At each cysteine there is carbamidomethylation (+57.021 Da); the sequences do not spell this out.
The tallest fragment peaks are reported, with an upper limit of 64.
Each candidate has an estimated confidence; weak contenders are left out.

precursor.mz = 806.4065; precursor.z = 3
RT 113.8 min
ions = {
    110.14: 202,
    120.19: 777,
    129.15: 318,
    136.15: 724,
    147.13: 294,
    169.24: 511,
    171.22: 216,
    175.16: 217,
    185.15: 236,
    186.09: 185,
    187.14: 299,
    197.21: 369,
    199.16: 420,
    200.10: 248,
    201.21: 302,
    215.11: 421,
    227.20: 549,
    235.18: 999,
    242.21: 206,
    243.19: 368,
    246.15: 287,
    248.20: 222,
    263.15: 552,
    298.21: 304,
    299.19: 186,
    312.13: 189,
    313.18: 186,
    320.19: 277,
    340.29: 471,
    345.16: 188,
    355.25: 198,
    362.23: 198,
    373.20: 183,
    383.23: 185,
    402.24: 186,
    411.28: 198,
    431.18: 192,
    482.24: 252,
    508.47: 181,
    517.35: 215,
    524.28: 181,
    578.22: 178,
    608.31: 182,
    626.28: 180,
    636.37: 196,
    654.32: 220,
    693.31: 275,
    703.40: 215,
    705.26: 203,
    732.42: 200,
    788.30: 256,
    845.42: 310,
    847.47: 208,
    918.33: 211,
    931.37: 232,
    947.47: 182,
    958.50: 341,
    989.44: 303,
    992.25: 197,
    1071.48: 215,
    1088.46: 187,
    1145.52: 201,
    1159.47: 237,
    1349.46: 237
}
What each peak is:
120.19: imm F
129.15: y(1)-H2O
147.13: y(1)
187.14: b(3)(2+)
242.21: b(2)
345.16: a(3)
355.25: b(3)-H2O
373.20: b(3)
431.18: b(8)(2+)
705.26: b(14)(2+)
918.33: b(9)
931.37: y(17)(2+)
958.50: b(18)(2+)
1088.46: b(11) or y(20)(2+)
1145.52: y(21)(2+)
Likeliest peptide: KIMAICGSGLGSSFMVEM(ox)NIKK
How sure: 60%
Other possibilities: KIMAICGSGLGSSFM(ox)VEMNIKK (35%)
Positional isomers that this scan does not fully resolve.

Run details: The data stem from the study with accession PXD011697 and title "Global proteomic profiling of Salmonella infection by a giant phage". Sample source (organism): Salmonella phage SPN3US. Recorded for this sample: material: cells; medium: M9CA medium with glucose. Cleaved with trypsin. Instrument | Orbitrap Fusion Lumos. Fragment tolerance: 0.5 m/z.